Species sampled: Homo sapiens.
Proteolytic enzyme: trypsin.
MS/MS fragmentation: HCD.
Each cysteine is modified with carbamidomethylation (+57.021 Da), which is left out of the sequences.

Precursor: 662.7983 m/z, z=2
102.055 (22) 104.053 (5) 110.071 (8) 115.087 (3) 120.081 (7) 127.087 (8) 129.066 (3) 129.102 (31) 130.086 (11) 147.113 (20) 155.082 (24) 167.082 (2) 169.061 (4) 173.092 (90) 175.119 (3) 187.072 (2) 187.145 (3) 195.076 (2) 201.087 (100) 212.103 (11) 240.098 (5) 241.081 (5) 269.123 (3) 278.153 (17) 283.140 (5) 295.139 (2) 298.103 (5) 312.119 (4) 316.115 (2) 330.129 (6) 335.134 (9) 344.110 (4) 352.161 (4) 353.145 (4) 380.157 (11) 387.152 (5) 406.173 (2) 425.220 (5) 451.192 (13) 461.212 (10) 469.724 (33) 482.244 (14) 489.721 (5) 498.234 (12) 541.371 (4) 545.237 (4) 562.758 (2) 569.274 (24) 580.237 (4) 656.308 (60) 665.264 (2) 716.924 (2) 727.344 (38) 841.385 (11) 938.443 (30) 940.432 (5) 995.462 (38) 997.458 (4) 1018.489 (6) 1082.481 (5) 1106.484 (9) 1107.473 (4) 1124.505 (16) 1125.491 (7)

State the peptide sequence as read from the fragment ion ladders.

Precursor record: m/z 662.7983 | charge 2+ | neutral mass 1323.582 Da.

Take water plus a proton (19.018) as the start and read the y series from the C-terminus:
y1 147.113: +128.095 = K
y2 278.153: +131.040 = M
y3 425.220: +147.067 = F
y4 482.244: +57.024 = G
y5 569.274: +87.030 = S
y6 656.308: +87.034 = S
y7 727.344: +71.036 = A
y8 841.385: +114.041 = N
y9 938.443: +97.058 = P
y10 995.462: +57.019 = G
y11 1124.505: +129.043 = E
What remains between the final y ion and the whole peptide (MH+)? 200.08 = a gap (could be A + E, in either order)

The b-ion series, read from the N-terminus, with a start of 1.007 (one proton):
b2 201.087: +200.080 = a gap (could be A + E, in either order)
b3 330.129: +129.042 = E
b4 387.152: +57.023 = G

Reading, N- to C-terminus: (200.080 Da)EGPNASSGFMK (unresolved stretches are given as masses).

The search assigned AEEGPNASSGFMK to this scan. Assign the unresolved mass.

The gap of 200.080 is AE, calculated 200.080.
Total: 1323.577 Da calculated, 1323.582 Da from the precursor.

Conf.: 99%
Peak labels: 102.055 [E immonium], 104.053 [M immonium], 120.081 [F immonium], 127.087 [int. GP-28], 129.102 [y1-18], 130.086 [y1-17], 147.113 [y1], 155.082 [int. GP], 169.061 [int. EG-18], 173.092 [a2], 187.072 [int. EG], 201.087 [b2], 212.103 [int. PN], 269.123 [int. GPN], 278.153 [y2], 283.140 [int. PNA], 298.103 [int. EEG-18], 312.119 [b3-18], 316.115 [int. EEG], 330.129 [b3], 387.152 [b4], 425.220 [y3], 461.212 [y9-17^2], 469.724 [y9^2], 482.244 [y4], 489.721 [y10-17^2], 498.234 [y10^2], 562.758 [y11^2], 569.274 [y5], 580.237 [b6-18], 656.308 [y6], 727.344 [y7], 841.385 [y8], 938.443 [y9], 995.462 [y10], 1106.484 [y11-18], 1107.473 [y11-17], 1124.505 [y11]